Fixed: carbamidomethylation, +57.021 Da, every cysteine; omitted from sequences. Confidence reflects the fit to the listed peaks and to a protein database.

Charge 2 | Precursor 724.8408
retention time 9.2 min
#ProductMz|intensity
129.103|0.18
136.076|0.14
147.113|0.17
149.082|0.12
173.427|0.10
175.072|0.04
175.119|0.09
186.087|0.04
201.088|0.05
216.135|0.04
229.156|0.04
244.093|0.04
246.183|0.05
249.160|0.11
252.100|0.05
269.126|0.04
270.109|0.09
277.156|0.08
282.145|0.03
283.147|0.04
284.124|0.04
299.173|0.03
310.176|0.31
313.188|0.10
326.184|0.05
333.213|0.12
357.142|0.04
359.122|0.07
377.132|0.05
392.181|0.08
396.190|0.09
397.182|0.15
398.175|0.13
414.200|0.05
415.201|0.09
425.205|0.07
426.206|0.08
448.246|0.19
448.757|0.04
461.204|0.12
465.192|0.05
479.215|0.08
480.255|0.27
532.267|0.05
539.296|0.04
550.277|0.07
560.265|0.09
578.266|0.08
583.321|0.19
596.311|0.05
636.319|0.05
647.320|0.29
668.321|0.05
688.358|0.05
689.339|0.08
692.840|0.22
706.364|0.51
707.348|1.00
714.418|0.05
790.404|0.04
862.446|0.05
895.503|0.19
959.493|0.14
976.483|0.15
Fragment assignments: y1 +R = 175.119; y5 = 647.320; y7 +SK = 862.446; y8 +P = 959.493; y8^2 = 480.255; y12^2 = 668.321; b2 +(+42.01)-AS = 201.088; y5-CH4SO = 583.321; y8-CH4SO = 895.503; y12-CH4SO^2 = 636.319; b3-H2O = 270.109; b4-H2O = 357.142; precursor-CH4SO^2 = 692.840
Proposed peptide: (+42.01)-ASSSDPSKPVM(+15.99)ER
Confidence in the match: fairly confident, 90%
Modifications: acetylation on the N-terminus and oxidation on M11; Calculated monoisotopic mass: 1447.6613 Da; Cleavages seen: 6 of 12; Precursor neutral mass: 1447.667 Da

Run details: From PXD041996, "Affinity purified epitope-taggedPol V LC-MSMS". Organism(s): Arabidopsis thaliana. Sample conditions: strain: T87 cell line; material: cultured cells; genotype: stably expressing 3xFLAG-10xHis-NRPE1 and GFP; extract: anti-FLAG affinity purified Pol V complex; medium: JPL3 medium. The proteins were cleaved with trypsin. Spectra were recorded on Q Exactive using HCD fragmentation.